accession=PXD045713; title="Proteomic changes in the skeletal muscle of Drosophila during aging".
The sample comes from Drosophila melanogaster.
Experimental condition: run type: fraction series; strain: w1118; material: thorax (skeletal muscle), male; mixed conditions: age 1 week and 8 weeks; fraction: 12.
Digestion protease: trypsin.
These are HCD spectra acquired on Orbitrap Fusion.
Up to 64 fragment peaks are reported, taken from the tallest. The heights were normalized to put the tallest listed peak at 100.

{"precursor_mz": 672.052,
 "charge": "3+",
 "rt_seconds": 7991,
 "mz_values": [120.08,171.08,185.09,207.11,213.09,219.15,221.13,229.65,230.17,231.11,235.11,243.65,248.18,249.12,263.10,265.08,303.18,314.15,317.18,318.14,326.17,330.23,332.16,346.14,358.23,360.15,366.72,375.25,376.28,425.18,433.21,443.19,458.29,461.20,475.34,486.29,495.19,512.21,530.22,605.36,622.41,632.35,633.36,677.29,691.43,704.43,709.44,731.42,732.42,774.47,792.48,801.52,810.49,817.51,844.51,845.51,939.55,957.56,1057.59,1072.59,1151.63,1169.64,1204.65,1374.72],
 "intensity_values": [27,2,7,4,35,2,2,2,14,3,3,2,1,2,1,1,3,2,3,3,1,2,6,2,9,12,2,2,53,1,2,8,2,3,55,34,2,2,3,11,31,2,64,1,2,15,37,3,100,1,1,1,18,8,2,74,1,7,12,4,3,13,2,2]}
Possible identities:
1. [TMT6plex]-QQFVIPDFTSFVK[TMT6plex] - almost certain
Modified residues: a TMT 6/10/11-plex tag on the N-terminus and a TMT 6/10/11-plex tag on K13; Formula: C91[13C]8H150N18[15N]2O24; Calculated mass: 2013.1341 Da; Bond coverage: 12 of 12
Fragment matches: 120.08 immonium F; 185.09 internal-PD-28; 207.11 internal-SF-28; 213.09 internal-PD; 221.13 internal-FT-28; 230.17 whole tag; 231.11 internal-FT-18; 235.11 internal-SF; 249.12 internal-FT; 263.10 internal-DF; 326.17 internal-IPD; 330.23 a1; 358.23 b1; 360.15 internal-PDF; 376.28 y1; 458.29 a2; 461.20 internal-PDFT; 475.34 y2; 486.29 b2; 605.36 a3; 622.41 y3; 633.36 b3; 691.43 y4-18; 704.43 a4; 709.44 y4; 732.42 b4; 792.48 y5-18; 810.49 y5; 817.51 a5; 845.51 b5; 939.55 y6-18; 957.56 y6; 1057.59 b7; 1072.59 y7; 1151.63 y8-18; 1169.64 y8; 1204.65 b8; 1374.72 b10-18